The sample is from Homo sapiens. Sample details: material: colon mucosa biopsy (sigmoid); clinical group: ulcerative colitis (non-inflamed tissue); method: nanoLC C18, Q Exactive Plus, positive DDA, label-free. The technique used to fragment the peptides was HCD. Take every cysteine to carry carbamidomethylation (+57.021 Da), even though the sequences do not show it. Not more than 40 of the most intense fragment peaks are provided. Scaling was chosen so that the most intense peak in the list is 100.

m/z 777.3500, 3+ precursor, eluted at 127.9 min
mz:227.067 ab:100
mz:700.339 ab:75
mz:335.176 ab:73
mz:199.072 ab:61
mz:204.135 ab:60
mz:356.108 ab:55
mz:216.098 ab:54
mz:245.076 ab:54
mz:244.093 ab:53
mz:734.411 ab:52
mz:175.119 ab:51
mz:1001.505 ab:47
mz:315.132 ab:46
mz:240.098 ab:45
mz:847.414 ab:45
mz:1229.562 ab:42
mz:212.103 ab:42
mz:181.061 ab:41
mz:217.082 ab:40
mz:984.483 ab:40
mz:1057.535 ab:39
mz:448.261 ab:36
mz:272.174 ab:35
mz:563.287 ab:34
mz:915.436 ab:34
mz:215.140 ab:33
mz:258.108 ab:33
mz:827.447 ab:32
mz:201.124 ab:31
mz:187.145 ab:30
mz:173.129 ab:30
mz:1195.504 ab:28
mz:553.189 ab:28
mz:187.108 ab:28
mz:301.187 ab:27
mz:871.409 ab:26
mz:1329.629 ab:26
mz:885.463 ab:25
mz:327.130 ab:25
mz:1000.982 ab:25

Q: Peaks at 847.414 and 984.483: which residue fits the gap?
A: Gap: 137.069 | Match: histidine (H) | Residue mass: 137.059

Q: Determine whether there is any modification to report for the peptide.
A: No, none.

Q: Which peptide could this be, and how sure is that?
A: EDEQSVDQAVNMHFHDIMGK
Probability: 0.99

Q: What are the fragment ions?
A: y2-17 at 187.108, y2 at 204.135, int. QS at 216.098, a2 at 217.082, b2-18 at 227.067, int. EQ-18 at 240.098, int. DQ at 244.093, b2 at 245.076, int. EQ at 258.108, int. DQA at 315.132, y3 at 335.176, b3-18 at 356.108, y4 at 448.261, y5 at 563.287, y6 at 700.339, y7 at 847.414, y15(2+) at 871.409, y8 at 984.483, y10 at 1229.562

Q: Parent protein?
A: DAZ-associated protein 1 (DAZAP1, Q96EP5), residues 162 to 181.

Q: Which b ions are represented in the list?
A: b2.